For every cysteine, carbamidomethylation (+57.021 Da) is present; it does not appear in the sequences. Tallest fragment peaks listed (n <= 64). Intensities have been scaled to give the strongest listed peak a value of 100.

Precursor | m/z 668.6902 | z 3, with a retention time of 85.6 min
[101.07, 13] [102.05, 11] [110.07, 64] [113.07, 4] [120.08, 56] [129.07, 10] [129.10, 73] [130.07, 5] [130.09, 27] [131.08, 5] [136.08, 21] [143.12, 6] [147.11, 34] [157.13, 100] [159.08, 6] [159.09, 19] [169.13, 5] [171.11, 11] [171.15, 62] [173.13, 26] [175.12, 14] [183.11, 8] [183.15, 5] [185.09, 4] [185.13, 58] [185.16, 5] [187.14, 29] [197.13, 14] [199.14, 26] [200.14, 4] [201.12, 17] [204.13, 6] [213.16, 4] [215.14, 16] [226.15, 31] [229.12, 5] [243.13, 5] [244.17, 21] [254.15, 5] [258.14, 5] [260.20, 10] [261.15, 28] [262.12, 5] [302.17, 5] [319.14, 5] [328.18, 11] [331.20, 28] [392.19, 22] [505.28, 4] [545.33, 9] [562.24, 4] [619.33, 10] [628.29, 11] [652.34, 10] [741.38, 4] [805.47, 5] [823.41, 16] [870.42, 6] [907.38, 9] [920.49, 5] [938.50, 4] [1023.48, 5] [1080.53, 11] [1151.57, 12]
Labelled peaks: 147.11: y1 +K | 204.13: y2 +G | 261.15: y3 +G | 131.08: y3++ | 392.19: y4 +M | 505.28: y5 +I | 823.41: y8 +GFN | 199.14: b2 +VV | 328.18: b3 +E | 129.10: y1-H2O | 130.09: y1-NH3 | 741.38: b14-H2O++ | 171.15: a2 | 319.14: GFN internal | 628.29: PKTDEG internal | 102.05: immonium E | 120.08: immonium F
Interpretation: VVELPKTDEGLGFNIMGGK
ID confidence: 0.99
Lower-ranked matches: none
Modifications: none; Chemical formula: C89H146N22O28S; Intensity explained: 37%; Cleavages seen: 8 of 18; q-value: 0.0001; Protein: Protein lin-7 homolog (LIN7B, A0ABI7YFT8); Protein positions: 93-111; Order not fixed by the main ion series: L4-L11, G12-N14

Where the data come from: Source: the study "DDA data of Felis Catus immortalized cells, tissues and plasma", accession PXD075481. In terms of species, the sample is from Felis catus. Experimental condition: material: brain tissue; health: healthy. enzyme=trypsin. Which instrument and fragmentation? Q Exactive HF and HCD.